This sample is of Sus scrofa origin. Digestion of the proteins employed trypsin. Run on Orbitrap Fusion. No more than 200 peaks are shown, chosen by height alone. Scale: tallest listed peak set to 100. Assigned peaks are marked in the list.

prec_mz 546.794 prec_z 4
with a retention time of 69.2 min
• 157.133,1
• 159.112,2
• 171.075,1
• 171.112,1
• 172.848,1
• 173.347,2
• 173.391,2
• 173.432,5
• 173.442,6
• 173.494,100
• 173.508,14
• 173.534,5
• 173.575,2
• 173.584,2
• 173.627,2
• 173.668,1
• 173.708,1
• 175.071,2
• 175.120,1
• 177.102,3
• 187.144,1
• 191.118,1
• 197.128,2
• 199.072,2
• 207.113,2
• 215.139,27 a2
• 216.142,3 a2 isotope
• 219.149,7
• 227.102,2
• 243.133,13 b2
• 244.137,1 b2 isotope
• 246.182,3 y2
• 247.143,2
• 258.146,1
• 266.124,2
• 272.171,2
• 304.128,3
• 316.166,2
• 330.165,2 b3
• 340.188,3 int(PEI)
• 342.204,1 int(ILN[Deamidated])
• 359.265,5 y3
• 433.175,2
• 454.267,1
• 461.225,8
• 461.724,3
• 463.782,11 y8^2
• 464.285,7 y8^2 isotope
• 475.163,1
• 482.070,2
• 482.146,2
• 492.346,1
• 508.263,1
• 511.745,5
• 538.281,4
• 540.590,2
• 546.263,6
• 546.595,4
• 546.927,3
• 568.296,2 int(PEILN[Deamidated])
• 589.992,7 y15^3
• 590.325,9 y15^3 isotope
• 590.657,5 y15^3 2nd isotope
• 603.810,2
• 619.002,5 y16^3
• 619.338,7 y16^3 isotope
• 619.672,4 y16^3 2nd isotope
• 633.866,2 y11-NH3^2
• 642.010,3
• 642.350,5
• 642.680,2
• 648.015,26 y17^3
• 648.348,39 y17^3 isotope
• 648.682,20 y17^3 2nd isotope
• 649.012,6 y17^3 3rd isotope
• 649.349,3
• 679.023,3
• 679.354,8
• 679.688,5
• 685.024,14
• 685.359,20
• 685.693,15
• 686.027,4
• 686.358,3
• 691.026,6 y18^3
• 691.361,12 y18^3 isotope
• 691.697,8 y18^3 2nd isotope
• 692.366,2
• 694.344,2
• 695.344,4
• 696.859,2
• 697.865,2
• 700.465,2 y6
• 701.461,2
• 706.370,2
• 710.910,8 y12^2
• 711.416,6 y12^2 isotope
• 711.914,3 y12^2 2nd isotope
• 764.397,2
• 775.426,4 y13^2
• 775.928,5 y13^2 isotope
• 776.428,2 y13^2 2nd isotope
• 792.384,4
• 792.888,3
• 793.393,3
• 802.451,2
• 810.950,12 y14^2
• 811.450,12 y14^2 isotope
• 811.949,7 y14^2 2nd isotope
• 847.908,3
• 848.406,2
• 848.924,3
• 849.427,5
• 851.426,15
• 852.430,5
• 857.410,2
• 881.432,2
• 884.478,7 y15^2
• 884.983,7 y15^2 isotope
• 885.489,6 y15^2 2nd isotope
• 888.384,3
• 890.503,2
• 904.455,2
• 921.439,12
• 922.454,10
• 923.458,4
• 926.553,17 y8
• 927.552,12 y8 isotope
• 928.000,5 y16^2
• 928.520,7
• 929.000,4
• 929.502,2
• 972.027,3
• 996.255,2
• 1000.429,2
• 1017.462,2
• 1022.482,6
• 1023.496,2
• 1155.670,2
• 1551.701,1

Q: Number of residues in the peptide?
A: Peptide length = 19 residues.

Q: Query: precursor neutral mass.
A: 2183.147 Da, which is the difference m/z − 1.00728 multiplied by 4.

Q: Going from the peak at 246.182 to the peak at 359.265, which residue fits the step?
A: Taking the difference yields 113.083, in agreement with leucine or isoleucine (L/I), residue mass 113.084.

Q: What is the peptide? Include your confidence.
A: IESSFAEHQTKPEILN[Deamidated]LVK
Est. probability: 95%

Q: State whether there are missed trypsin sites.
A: Count: 0.

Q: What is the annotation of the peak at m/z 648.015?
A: m/z 648.015, ion y17^3, the last 17 residues (SSFAEHQTKPEILNLVK), charge 3+.

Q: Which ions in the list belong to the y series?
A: y2, y3, y6, y8, y12, y13, y14, y15, y16, y17 and y18.

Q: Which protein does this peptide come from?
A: Collagen alpha-3(VI) chain (COL6A3, A0A8D0XST9), residues 885 to 903 (shared; other genes: 97).